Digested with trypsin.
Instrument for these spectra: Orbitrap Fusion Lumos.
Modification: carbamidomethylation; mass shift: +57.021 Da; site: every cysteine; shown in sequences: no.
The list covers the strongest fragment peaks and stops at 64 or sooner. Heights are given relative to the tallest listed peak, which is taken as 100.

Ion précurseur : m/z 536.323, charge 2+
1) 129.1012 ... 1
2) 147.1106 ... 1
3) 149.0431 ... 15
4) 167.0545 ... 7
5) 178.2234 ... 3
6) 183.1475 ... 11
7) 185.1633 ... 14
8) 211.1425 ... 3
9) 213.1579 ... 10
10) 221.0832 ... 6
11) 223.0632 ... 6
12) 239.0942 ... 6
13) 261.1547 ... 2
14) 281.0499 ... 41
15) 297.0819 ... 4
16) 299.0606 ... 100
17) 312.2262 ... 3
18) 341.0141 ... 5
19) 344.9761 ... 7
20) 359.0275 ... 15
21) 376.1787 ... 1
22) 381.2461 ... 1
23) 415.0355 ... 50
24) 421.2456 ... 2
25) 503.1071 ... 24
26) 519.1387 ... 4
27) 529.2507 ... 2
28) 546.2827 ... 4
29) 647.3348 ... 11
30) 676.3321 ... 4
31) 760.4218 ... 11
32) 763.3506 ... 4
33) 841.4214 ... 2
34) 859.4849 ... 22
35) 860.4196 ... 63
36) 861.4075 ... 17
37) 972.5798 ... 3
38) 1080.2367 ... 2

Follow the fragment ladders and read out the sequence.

The 2+ precursor ion, m/z 536.323, has neutral mass 1070.631 Da.

The y series goes from the C-terminus, and its starting value is water plus a proton (19.018):
y1 147.1106: +128.0928 = K
y2 261.1547: +114.0441 = N
y3 376.1787: +115.0240 = D
y5 546.2827: +170.1040 = tentatively A + V, or G + L/I, order unknown
y6 647.3348: +101.0521 = T
y7 760.4218: +113.0870 = L/I
y8 859.4849: +99.0631 = V
y9 972.5798: +113.0949 = L/I
Taking the last y ion from MH+ leaves 99.06 = V

b series | from N-terminus | start H+ (1.007):
b2 213.1579: +212.1506 = tentatively L/I + V, order unknown
b3 312.2262: +99.0683 = V

That gives VLVLT(170.1040 Da)DNK; these steps do not settle the rest. L = Leu or Ile.

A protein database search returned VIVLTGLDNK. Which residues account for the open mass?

The gap of 170.1040 is GL, calculated 170.106.
Its calculated mass is 1070.634 Da, and the precursor gives 1070.631.

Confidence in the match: very high
Explained peaks: y1-18 (129.1012), y1 (147.1106), a2 (185.1633), b2 (213.1579), y2 (261.1547), b3 (312.2262), y3 (376.1787), y8-18(2+) (421.2456), y5-17 (529.2507), y5 (546.2827), y6 (647.3348), y7 (760.4218), y8 (859.4849), y9 (972.5798)